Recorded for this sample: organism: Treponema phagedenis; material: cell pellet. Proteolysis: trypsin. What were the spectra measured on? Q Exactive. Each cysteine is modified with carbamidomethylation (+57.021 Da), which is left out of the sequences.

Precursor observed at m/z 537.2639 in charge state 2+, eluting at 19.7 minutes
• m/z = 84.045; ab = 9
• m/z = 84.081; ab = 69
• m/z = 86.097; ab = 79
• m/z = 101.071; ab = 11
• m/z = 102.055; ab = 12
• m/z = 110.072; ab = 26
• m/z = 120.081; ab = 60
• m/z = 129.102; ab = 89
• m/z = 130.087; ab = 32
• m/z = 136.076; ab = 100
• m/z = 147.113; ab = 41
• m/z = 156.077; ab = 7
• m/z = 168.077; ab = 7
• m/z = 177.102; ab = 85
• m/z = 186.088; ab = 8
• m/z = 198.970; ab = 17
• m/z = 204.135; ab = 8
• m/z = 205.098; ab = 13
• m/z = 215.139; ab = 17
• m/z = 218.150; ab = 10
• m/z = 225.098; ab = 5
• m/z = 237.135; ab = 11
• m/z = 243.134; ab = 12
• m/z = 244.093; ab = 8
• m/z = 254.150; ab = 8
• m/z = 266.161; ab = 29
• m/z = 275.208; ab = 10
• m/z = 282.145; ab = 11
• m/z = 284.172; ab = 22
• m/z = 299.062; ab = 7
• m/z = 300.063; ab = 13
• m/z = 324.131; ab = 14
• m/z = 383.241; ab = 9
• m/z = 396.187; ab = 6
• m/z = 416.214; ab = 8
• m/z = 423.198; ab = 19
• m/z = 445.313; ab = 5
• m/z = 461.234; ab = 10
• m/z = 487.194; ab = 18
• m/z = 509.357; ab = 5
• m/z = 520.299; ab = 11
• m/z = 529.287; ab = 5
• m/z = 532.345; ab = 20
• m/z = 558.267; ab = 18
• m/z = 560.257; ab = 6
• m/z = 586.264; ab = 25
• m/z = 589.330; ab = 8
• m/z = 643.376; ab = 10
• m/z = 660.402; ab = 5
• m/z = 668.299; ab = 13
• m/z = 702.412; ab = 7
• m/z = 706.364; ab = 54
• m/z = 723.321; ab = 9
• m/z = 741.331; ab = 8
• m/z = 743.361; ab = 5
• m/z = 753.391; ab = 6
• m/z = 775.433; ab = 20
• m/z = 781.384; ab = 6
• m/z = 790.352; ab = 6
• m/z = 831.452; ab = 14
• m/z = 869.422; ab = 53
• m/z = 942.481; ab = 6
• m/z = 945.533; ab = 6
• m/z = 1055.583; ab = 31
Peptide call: GFYGEHVHK - firm
Modified residues: none | Calculated monoisotopic mass: 1072.5090 Da | Intensity explained: 61% | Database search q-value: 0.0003 | From protein: Phosphoribosylglycinamide formyltransferase (purN, A0A0B7GRV5) | Position in protein: 119-127 | Residues whose order the peaks leave open: G1-F2, G4-E5
Ions assigned: {"imm E-H2O": 84.045, "imm K-NH3": 84.081, "imm E": 102.055, "imm H": 110.072, "imm F": 120.081, "y1-H2O": 129.102, "y1-NH3": 130.087, "imm Y": 136.076, "y1": 147.113, "a2": 177.102, "b2": 205.098, "HV internal": 237.135, "y2-H2O": 266.161, "y2": 284.172, "GEH internal": 324.131, "y3": 383.241, "GEHV internal": 423.198, "YGEH internal": 487.194, "y4": 520.299, "y6": 706.364, "b7": 790.352, "y7": 869.422}
Further peaks fit a co-eluting peptide: QGIDQSGLKK, charge 2, m/z 537.30; its peaks: b2 186.088, y2 275.208, y4 445.313, y5 532.345, y6 660.402, y7 775.433, y9 945.533